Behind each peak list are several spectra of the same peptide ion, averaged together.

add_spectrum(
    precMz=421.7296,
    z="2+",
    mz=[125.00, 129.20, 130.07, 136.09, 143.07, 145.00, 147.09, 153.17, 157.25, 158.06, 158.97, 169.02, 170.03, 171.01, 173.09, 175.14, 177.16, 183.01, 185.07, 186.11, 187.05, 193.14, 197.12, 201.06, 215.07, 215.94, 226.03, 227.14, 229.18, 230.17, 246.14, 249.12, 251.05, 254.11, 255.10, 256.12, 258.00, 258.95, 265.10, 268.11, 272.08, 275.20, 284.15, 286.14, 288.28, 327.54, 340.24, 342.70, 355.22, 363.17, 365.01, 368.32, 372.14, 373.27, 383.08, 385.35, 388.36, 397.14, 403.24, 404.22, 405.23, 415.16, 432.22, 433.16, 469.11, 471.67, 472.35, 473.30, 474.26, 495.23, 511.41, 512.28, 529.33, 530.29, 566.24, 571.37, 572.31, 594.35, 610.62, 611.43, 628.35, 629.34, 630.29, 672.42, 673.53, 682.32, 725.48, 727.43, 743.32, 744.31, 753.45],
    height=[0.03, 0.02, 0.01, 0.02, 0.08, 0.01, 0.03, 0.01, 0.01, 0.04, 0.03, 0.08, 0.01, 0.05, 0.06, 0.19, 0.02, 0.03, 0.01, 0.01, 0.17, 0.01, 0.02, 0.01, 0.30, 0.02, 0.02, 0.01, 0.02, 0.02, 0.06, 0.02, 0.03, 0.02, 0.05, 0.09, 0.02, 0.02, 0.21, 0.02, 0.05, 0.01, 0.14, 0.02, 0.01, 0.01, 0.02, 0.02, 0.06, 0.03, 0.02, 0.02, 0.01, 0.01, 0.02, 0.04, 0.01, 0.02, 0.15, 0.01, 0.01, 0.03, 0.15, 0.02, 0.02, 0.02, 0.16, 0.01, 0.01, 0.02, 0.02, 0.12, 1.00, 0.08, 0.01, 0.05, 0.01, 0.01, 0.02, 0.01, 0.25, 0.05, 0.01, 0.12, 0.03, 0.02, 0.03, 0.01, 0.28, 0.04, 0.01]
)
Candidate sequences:
* VDVPWAR, almost certain
PTMs: none | Share of listed intensity explained: 57% | Cleavages seen: 6 of 6
Peak assignments: 158.06 y(1)-NH3, 175.14 y(1), 187.05 a(2), 215.07 b(2), 246.14 y(2), 265.10 y(4)++, 415.16 y(3)-NH3, 432.22 y(3), 433.16 y(3) iso1, 512.28 y(4)-NH3, 529.33 y(4), 530.29 y(4) iso1, 628.35 y(5), 629.34 y(5) iso1, 743.32 y(6), 744.31 y(6) iso1

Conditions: The biological source of the sample is Escherichia coli. MS2 fragmentation method: HCD. Fragments were measured at unit resolution, so match them within 0.5 m/z.